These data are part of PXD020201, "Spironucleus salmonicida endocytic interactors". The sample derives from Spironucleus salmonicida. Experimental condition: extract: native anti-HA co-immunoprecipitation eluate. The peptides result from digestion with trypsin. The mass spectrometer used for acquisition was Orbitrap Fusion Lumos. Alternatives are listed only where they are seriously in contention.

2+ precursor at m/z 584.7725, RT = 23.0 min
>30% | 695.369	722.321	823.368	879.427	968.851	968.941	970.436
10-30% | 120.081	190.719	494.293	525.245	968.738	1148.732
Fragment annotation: y(6) (722.321); y(7) +T (823.368); y(8) +F (970.436); y(9)-H2O^2 (525.245); immonium F (120.081)
Proposed sequence: TPFTFNGNDR 90%
PTMs: none; Intensity explained: 51%; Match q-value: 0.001; Organism: Spironucleus salmonicida; Measured neutral mass: 1167.530 Da; Stretches of unproven order: T1-P2, F5-R10